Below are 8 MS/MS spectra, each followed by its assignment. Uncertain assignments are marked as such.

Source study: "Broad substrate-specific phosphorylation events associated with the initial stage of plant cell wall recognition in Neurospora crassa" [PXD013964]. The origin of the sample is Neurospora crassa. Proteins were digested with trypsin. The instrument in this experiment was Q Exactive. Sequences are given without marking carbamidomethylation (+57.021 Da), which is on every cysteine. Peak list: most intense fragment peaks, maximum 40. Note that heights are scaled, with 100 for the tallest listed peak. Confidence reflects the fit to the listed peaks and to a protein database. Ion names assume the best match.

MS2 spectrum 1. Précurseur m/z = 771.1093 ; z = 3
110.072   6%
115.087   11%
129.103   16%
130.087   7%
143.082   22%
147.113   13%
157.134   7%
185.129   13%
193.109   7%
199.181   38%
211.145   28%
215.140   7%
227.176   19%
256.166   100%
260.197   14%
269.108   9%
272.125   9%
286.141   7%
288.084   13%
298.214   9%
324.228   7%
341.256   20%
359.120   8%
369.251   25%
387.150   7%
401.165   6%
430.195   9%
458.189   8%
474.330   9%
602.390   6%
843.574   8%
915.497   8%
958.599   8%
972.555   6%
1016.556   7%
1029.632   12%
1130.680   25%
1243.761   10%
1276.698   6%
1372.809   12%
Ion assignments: nothing assigned
Ranked matches: none found

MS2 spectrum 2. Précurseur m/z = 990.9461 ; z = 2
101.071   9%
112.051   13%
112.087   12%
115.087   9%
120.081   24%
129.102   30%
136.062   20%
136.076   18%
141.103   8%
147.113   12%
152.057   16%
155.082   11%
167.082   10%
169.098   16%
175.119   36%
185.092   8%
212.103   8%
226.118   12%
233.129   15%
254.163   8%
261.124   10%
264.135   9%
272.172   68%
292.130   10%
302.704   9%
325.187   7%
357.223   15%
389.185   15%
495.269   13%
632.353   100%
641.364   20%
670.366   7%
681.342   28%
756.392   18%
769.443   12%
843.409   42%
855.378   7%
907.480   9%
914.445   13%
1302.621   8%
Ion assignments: nothing assigned
Ranked matches: unassigned

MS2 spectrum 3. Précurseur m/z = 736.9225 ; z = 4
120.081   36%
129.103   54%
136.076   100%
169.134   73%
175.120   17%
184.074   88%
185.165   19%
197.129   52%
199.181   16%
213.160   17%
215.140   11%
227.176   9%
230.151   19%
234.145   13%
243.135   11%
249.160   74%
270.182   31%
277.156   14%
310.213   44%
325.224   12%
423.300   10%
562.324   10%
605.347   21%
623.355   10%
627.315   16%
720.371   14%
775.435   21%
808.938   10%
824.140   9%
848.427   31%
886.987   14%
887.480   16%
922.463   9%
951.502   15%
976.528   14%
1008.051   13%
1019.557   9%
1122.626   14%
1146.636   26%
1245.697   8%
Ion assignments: nothing assigned
Ranked matches: no peptide assigned

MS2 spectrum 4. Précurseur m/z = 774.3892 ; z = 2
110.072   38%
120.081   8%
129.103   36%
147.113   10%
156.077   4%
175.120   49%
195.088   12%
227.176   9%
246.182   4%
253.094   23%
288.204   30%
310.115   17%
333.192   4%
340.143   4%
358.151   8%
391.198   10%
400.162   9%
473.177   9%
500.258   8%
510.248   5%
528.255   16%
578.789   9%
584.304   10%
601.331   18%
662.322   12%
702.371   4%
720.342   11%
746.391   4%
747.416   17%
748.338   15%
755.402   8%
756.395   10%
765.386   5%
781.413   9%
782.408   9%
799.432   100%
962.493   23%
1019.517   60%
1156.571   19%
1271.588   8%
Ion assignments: nothing assigned
Ranked matches: no reliable match

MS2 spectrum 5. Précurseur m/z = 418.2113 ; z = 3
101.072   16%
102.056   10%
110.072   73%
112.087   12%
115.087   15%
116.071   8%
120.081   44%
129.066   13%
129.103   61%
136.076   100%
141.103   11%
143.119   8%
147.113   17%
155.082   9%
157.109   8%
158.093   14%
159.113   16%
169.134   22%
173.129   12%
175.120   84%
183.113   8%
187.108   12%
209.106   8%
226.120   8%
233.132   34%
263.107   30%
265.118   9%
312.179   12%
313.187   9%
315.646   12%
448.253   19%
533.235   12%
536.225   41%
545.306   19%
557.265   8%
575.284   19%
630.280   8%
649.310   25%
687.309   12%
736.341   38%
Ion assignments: nothing assigned
Ranked matches: none found

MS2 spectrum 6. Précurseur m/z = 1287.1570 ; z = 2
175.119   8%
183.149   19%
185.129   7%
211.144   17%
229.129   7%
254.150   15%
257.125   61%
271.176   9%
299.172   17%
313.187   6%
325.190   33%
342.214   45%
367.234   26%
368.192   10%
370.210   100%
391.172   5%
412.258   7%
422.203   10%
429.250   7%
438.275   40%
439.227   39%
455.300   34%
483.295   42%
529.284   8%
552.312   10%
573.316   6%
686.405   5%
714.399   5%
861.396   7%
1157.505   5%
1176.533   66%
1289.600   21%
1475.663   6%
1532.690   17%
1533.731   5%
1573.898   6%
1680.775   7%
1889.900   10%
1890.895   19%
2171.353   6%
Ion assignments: nothing assigned
Ranked matches: no peptide assigned

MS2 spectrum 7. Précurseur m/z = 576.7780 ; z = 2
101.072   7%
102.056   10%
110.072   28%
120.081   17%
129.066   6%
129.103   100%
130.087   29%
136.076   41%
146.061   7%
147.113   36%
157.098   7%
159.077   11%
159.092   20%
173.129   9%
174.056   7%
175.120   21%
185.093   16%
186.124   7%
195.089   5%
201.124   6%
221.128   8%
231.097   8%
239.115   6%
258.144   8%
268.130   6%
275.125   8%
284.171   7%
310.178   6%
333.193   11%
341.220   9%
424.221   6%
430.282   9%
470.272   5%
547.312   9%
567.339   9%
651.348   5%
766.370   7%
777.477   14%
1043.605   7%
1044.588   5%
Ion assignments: nothing assigned
Ranked matches: none found

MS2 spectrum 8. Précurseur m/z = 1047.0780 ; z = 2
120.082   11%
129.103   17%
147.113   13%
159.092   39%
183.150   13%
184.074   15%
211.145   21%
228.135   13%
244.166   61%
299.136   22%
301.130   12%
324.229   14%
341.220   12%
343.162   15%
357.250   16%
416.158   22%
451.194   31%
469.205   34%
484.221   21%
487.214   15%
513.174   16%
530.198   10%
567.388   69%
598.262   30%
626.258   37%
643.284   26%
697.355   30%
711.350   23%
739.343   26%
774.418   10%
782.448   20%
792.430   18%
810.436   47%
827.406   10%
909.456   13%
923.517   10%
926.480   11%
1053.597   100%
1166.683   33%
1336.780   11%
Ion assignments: nothing assigned
Ranked matches: unknown